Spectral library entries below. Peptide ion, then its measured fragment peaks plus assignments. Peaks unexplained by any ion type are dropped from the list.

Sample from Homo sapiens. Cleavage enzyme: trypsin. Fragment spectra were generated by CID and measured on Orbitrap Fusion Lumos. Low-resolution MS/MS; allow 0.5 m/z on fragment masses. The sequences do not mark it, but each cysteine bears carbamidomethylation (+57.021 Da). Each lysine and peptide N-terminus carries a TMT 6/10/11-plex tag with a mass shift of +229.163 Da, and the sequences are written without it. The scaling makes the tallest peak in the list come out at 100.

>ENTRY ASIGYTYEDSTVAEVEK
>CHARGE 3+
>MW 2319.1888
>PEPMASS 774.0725
# Peak m/z, RA, assignment
376.32, 19, y1
377.35, 4, y1 isotope
487.38, 3, y2-18
505.36, 55, y2
506.34, 13, y2 isotope
604.49, 21, y3
605.44, 6, y3 isotope
700.70, 17, b11-18^2+
721.44, 5, b5
722.46, 3, b5 isotope
733.53, 14, y4
734.47, 6, y4 isotope
750.28, 100, y11^2+
759.26, 15, b12^2+
786.55, 2, y5-18
794.35, 5, b13^2+
804.54, 25, y5
805.53, 14, y5 isotope
822.55, 3, b6
823.47, 2, b6 isotope
859.34, 41, b14^2+
903.67, 3, y6
904.64, 2, y6 isotope
908.94, 82, b15^2+
972.93, 3, b16^2+
985.53, 2, b7
986.54, 2, b7 isotope
1114.58, 2, b8
1115.63, 2, b8 isotope
1229.71, 2, b9
1417.75, 2, b11
1516.78, 3, b12
$$$$
Certainty: 0.99

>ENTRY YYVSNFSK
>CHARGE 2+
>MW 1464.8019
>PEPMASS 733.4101
# Peak m/z, RA, assignment
365.33, 23, a1
376.34, 36, y1
393.26, 76, b1
463.35, 43, y2
464.40, 16, y2 isotope
528.35, 21, a2
556.42, 97, b2
610.51, 30, y3
627.42, 16, a3
655.48, 83, b3
724.84, 76, precursor-18^2+
811.51, 100, y5
856.50, 17, b5
910.61, 56, y6
1003.65, 16, b6
1073.67, 56, y7
1090.57, 16, b7
$$$$
Certainty: 0.99